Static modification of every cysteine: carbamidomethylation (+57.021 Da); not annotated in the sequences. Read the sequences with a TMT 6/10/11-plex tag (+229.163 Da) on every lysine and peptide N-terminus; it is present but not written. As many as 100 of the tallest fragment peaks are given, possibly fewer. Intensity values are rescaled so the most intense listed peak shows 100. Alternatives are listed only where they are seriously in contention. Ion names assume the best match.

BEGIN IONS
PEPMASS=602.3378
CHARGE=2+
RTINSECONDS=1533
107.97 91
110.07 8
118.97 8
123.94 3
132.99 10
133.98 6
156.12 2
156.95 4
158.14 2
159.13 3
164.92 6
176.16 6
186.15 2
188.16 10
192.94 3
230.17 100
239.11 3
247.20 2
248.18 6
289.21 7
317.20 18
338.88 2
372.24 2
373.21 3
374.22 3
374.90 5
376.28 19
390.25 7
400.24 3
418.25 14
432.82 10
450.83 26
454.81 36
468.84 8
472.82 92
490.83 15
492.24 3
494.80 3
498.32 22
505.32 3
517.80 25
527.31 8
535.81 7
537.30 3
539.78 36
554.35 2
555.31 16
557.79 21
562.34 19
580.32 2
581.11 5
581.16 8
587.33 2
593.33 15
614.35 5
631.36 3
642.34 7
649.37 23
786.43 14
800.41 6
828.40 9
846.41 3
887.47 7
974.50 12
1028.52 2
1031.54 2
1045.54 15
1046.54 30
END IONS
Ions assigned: 376.28 (y(1) +K); 505.32 (y(2) +E); 562.34 (y(3) +G); 649.37 (y(4) +S); 786.43 (y(5) +H); 887.47 (y(6) +T); 317.20 (b(1) +S); 418.25 (b(2) +T); 555.31 (b(3) +H); 642.34 (b(4) +S); 828.40 (b(6) +GE); 631.36 (y(4)-H2O); 400.24 (b(2)-H2O); 537.30 (b(3)-H2O); 289.21 (a(1)); 390.25 (a(2)); 527.31 (a(3)); 614.35 (a(4)); 800.41 (a(6)); 593.33 (precursor-H2O++); 110.07 (immonium H); 230.17 (whole tag)
Suggested sequence: STHSGEK (very high)
Elemental formula: C45[13C]8H88N12[15N]2O17; Intensity explained: 35%; Observed mass: 1202.661 Da; Residues the ladder does not order: none

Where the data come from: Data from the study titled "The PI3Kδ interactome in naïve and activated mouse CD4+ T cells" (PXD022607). Source species: Mus musculus. The sample: material: CD4+ T cell blasts; extract: streptavidin affinity purification; mixed: p110δ-AviTag vs control pull-down, unstimulated vs TCR-stimulated. Enzymatic digestion was performed using trypsin. Run on Q Exactive Plus, fragmented with HCD.